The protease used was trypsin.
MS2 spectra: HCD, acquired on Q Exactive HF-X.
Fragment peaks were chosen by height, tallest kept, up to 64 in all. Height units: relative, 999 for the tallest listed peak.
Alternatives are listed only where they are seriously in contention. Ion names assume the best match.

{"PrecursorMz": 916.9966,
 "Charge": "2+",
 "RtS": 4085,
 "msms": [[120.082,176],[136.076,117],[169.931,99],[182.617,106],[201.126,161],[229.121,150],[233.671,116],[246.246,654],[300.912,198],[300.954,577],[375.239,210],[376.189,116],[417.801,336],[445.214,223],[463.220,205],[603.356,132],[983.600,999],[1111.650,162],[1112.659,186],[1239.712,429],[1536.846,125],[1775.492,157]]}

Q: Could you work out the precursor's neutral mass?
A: From (m/z − 1.00728) × 2 we get 1831.979 Da.

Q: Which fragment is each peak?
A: y3 at 375.24; y5 at 603.36; y9 at 983.60; y10 at 1111.65; y12 at 1239.71; b2 at 229.12; b3 at 376.19; b4 at 463.22; b4-18 at 445.21; a2 at 201.13; immonium F at 120.08; y10 M+1 at 1112.66

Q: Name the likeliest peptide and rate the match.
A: DIFSMGAQPIAVLDSLR [0.99]

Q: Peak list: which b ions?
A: b2, b3 and b4.

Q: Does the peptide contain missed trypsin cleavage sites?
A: None were missed.

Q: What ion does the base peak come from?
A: m/z 983.600, ion y9, the last 9 residues (PIAVLDSLR), charge 1+.

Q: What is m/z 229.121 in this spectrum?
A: The identity of the m/z 229.121 peak is b2: the first 2 residues (DI), charge 1+.